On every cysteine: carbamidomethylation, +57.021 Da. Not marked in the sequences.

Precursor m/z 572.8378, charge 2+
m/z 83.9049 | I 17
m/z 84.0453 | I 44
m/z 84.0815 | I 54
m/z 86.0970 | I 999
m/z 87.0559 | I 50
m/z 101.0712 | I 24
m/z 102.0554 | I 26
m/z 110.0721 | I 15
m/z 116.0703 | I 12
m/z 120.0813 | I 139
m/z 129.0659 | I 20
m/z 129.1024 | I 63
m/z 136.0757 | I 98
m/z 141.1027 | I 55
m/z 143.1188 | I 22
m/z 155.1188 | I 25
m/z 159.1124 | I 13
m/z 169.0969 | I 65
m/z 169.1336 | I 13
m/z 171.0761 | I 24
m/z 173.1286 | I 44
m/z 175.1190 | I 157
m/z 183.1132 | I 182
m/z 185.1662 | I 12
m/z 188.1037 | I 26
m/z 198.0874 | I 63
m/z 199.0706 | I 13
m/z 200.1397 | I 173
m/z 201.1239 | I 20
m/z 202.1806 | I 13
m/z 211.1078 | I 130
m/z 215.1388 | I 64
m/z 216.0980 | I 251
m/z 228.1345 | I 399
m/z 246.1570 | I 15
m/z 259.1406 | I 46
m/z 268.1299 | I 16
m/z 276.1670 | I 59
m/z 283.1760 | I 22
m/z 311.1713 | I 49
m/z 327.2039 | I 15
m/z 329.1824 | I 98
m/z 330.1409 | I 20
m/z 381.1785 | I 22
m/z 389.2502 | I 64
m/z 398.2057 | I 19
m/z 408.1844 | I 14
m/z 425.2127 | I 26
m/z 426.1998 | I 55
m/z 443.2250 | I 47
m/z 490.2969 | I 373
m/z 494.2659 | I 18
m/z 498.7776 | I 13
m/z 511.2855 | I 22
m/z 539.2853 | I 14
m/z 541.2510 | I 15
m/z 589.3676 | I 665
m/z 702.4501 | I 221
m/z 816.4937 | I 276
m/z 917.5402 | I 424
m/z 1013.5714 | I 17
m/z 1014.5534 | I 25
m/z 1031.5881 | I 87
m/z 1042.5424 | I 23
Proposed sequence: INTNIVTLTR (0.99)
Modified residues: none | Chemical formula: C49H89N15O16 | Theoretical neutral mass: 1143.6612 Da | Mass error: -0.1 ppm | Source protein: Fructose-1,6-bisphosphatase (BJF96_g3034, A0A2J8F4M6) | Location: 16-25 | Species: Verticillium dahliae | Precursor neutral mass: 1143.661 Da | Stretches of unproven order: none
Ion assignments:
* 86.0970 = imm. L/I
* 589.3676 = y5
* 917.5402 = y8
* 228.1345 = b2
* 490.2969 = y4
* 816.4937 = y7
* 216.0980 = int NT
* 702.4501 = y6
* 183.1132 = int VT-18
* 200.1397 = a2
* 175.1190 = y1
* 211.1078 = b2-17
* 329.1824 = b3
* 1031.5881 = y9
* 389.2502 = y3
* 215.1388 = int TL
* 198.0874 = int NT-18
* 276.1670 = y2
* 426.1998 = b4-17
* 87.0559 = imm. N
* 311.1713 = b3-18
* 443.2250 = b4
* 259.1406 = y2-17
* 173.1286 = int VT-28
* 188.1037 = int NT-28
* 425.2127 = b4-18
* 1014.5534 = y9-17
* 201.1239 = int VT
* 330.1409 = int NTN
* 1013.5714 = y9-18
* 327.2039 = int NIV
* 539.2853 = b5-17

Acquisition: Sampled organism(s): Verticillium dahliae JR2. Digest: trypsin. Measured on Q Exactive HF. The peak lists were processed by MaxQuant, which moves fragments of known charge to their 1+ m/z.